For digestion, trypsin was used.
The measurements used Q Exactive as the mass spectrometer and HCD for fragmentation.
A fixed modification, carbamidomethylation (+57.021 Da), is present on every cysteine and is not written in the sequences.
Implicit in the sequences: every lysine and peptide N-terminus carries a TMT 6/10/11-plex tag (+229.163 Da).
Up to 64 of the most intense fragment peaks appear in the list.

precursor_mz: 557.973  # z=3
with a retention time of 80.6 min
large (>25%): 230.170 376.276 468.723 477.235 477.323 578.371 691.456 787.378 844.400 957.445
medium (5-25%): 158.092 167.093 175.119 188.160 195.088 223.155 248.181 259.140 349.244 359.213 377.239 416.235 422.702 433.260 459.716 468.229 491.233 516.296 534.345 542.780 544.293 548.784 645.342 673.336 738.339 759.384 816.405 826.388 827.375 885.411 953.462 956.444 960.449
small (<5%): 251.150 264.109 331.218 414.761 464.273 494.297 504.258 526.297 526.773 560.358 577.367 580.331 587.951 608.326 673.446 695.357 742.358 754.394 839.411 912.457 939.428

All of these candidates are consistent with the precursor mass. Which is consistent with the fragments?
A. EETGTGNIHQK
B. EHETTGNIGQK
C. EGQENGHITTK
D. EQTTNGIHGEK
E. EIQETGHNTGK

The peptide is EGQENGHITTK (C). Matches (b and y ions) = 2 for A, 2 for B, 12 for C, 2 for D and 3 for E.

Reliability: confident, 99%
Assigned peaks:
| m/z | ion |
|---|---|
| 167.09 | internal GH-CO |
| 195.09 | internal GH |
| 223.16 | internal HI-CO |
| 230.17 | whole tag |
| 251.15 | internal HI |
| 331.22 | a1 |
| 359.21 | b1 |
| 376.28 | y1 |
| 414.76 | y5++ |
| 416.24 | b2 |
| 477.32 | y2 |
| 491.23 | b7++ |
| 516.30 | a3 |
| 544.29 | b3 |
| 560.36 | y3-H2O |
| 578.37 | y3 |
| 645.34 | a4 |
| 673.34 | b4 |
| 673.45 | y4-H2O |
| 691.46 | y4 |
| 759.38 | a5 |
| 787.38 | b5 |
| 816.41 | a6 |
| 826.39 | b6-H2O |
| 827.38 | b6-NH3 |
| 844.40 | b6 |